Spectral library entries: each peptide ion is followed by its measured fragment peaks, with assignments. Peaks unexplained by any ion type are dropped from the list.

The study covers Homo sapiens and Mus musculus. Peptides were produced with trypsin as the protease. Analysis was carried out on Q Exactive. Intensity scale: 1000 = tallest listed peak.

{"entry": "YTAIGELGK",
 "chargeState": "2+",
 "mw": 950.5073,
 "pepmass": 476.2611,
 "mz": [74.060, 84.045, 84.081, 86.097, 102.055, 129.102, 130.086, 136.075, 147.112, 173.092, 204.135, 237.123, 247.107, 265.117, 300.155, 317.218, 318.144, 371.192, 503.281, 616.366, 687.403, 788.450],
 "abundance": [110, 137, 298, 1000, 83, 334, 86, 669, 182, 32, 87, 289, 131, 103, 40, 111, 85, 48, 157, 102, 214, 76],
 "ann": ["imm. T", "imm. E-H2O", "imm. K-NH3", "imm. L/I", "imm. E", "y1-H2O", "y1-NH3", "imm. Y", "y1", "internal-TA", "y2", "a2", "b2-H2O", "b2", "internal-IGE", "y3", "b3-H2O", "internal-AIGE", "y5", "y6", "y7", "y8"]}
Confidence: very high, 99%

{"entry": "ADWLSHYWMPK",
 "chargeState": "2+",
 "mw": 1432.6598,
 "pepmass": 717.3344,
 "mz": [104.053, 110.071, 129.102, 130.086, 136.076, 147.113, 159.078, 159.092, 173.129, 187.071, 201.123, 225.099, 226.155, 244.165, 302.114, 355.138, 373.150, 375.206, 388.159, 474.724, 531.267, 561.286, 574.238, 618.247, 624.305, 682.327, 692.315, 710.325, 724.345, 845.394, 861.407, 873.391, 948.439, 1031.474, 1059.469, 1061.523, 1190.508],
 "abundance": [72, 97, 471, 74, 88, 232, 48, 917, 67, 57, 72, 52, 201, 1000, 51, 74, 287, 149, 77, 66, 51, 89, 101, 56, 118, 62, 48, 52, 110, 49, 104, 185, 315, 52, 163, 114, 128],
 "ann": ["imm. M", "imm. H", "y1-H2O", "y1-NH3", "imm. Y", "y1", "a2", "imm. W", "internal-LS-CO", "b2", "internal-LS", "internal-SH", "y2-H2O", "y2", "internal-DW", "b3-H2O", "b3", "y3", "internal-SHY", "y7++", "y8++", "y4", "internal-SHYW", "internal-HYWM", "y9++", "a6", "b6-H2O", "b6", "y5", "a7", "y6", "b7", "y7", "a8", "b8", "y8", "b9"]}
Confidence: very high, 99%

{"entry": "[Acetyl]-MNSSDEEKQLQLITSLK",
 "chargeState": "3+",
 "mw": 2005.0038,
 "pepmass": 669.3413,
 "mz": [146.063, 147.113, 174.058, 174.087, 197.128, 201.123, 202.082, 215.139, 242.149, 260.197, 288.101, 347.228, 357.122, 375.133, 448.276, 561.361, 586.378, 674.445, 706.413, 715.419, 772.929, 785.481, 802.503, 816.447, 851.456, 859.960, 908.473, 915.586, 916.983, 1043.647, 1091.425],
 "abundance": [1000, 398, 880, 256, 135, 144, 276, 100, 135, 197, 368, 341, 126, 111, 653, 482, 143, 585, 95, 97, 249, 166, 492, 495, 125, 353, 369, 341, 398, 276, 138],
 "ann": ["a1", "y1", "b1", "internal-NS-CO", "internal-IT-H2O", "internal-SL", "internal-NS", "internal-IT", "internal-QL", "y2", "b2", "y3", "b3-H2O", "b3", "y4", "y5", "y10++", "y6", "y12-H2O++", "y12++", "y13++", "y7-NH3", "y7", "y14++", "y15-NH3++", "y15++", "y16-NH3++", "y8", "y16++", "y9", "b9"]}
Confidence: very high, 99%

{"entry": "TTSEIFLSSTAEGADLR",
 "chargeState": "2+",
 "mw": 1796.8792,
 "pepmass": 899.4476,
 "mz": [175.106, 175.120, 185.092, 201.123, 203.102, 217.082, 233.165, 261.160, 272.124, 288.202, 300.119, 312.154, 318.129, 330.165, 401.166, 403.227, 419.177, 431.213, 477.233, 504.267, 514.252, 531.288, 532.261, 643.307, 660.333, 661.320, 679.328, 731.369, 832.414, 919.446, 988.472, 1006.478, 1101.548, 1119.563, 1248.618, 1266.631, 1379.719],
 "abundance": [51, 186, 74, 52, 156, 151, 42, 65, 121, 658, 65, 41, 39, 159, 257, 78, 353, 53, 45, 86, 134, 194, 115, 110, 107, 130, 76, 186, 188, 424, 39, 1000, 37, 606, 39, 812, 156],
 "ann": ["a2", "y1", "b2-H2O", "internal-LS", "b2", "internal-SE", "internal-IF-CO", "internal-IF", "b3-H2O", "y2", "internal-TSE-H2O", "internal-SEI-H2O", "internal-TSE", "internal-SEI", "b4-H2O", "y3", "b4", "internal-TSEI", "internal-SEIF", "a5", "b5-H2O", "y5", "b5", "y6-NH3", "y6", "b6-H2O", "b6", "y7", "y8", "y9", "y10-H2O", "y10", "y11-H2O", "y11", "y12-H2O", "y12", "y13"]}
Confidence: very high, 99%